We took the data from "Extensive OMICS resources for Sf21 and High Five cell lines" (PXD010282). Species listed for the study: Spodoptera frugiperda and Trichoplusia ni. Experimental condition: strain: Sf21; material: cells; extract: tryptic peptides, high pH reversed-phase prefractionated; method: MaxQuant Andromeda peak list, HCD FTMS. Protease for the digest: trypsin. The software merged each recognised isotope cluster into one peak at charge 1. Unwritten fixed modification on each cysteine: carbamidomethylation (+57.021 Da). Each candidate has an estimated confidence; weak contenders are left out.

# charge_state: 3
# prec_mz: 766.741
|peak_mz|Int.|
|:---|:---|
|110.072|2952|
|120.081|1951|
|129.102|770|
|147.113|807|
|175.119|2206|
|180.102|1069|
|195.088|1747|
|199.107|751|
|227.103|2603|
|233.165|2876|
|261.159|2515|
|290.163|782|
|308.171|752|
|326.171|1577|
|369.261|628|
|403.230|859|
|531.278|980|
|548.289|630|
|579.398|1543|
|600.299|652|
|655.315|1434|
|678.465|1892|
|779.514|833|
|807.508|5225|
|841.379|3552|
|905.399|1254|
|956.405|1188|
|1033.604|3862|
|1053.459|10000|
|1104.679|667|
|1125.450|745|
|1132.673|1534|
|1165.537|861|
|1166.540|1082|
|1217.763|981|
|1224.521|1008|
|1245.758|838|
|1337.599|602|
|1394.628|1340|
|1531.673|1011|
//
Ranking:
- RIVPIVEPEVLPDGEHDLDR (high)
Mods: none; Molecular formula: C101H164N28O33; Backbone bonds with an ion: 12 of 19; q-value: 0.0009; Cleavage: one end was not made by the enzyme; Order not fixed by the main ion series: R1-V3, P4-I5, P8-E9, G14-E15, H16-D17, L18-D19
Fragment assignments: 110.072 H immonium, 175.119 y(1), 199.107 int(EP-CO), 227.103 int(EP), 326.171 int(VEP), 369.261 b(3), 403.230 y(3), 579.398 b(5), 655.315 y(5), 678.465 b(6), 779.514 a(7), 807.508 b(7), 841.379 y(7), 956.405 y(8), 1033.604 b(9), 1053.459 y(9), 1104.679 a(10), 1132.673 b(10), 1166.540 y(10), 1217.763 a(11), 1245.758 b(11)